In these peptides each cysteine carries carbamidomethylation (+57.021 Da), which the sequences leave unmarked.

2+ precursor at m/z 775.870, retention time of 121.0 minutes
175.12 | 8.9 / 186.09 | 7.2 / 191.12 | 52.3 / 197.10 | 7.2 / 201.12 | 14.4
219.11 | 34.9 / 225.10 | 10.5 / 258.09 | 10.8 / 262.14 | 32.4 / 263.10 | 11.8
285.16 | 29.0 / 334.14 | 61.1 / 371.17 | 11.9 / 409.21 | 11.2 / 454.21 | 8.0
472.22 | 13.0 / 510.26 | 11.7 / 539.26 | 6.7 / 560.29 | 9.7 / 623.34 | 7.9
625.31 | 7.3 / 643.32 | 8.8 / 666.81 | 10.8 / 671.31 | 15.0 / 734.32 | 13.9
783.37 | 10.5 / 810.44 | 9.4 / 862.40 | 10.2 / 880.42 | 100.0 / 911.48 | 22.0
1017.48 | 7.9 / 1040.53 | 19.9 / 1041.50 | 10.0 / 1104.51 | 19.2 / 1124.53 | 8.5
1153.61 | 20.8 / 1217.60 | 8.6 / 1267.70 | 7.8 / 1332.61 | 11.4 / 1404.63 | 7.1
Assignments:
| m/z | ion |
|---|---|
| 880.42 | y7 |
| 334.14 | b3 |
| 191.12 | a2 |
| 219.11 | b2 |
| 262.14 | y2 |
| 1104.51 | y9 |
| 671.31 | b6 |
| 201.12 | int. IS |
| 734.32 | int. PCLTFD |
| 472.22 | int. PCLT |
| 371.17 | int. PCL |
| 263.10 | int. FD |
| 510.26 | y4 |
| 1332.61 | y11 |
| 409.21 | y3 |
| 666.81 | y11++ |
| 258.09 | int. PC |
| 783.37 | y6 |
| 225.10 | int. SH |
| 862.40 | y7-H2O |
| 1041.50 | b9 |
| 643.32 | a6 |
| 1217.60 | y10 |
| 1124.53 | b10-H2O |
| 623.34 | y5 |
| 1017.48 | y8 |
| 197.10 | int. SH-CO |
| 1404.63 | b12 |
Assignment: AFDISHPCLTFDK (almost certain, 99%)
Modifications: only the fixed ones | Chemical formula: C70H103N17O21S | Monoisotopic mass: 1549.7235 Da | Matched intensity: 77% | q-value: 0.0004 | Species: Cupriavidus metallidurans | Order not fixed by the main ion series: A1-F2

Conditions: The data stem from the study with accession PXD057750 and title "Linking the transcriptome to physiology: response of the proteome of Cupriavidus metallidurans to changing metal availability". Organism of origin: Cupriavidus metallidurans CH34. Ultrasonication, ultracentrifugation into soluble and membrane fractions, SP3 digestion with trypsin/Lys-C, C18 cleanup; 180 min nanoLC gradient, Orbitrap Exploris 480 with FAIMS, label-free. The sample: medium: Tris-buffered mineral salt medium with sodium gluconate. Digestion of the proteins employed trypsin. The measurements used Orbitrap Exploris 480 as the mass spectrometer and HCD for fragmentation.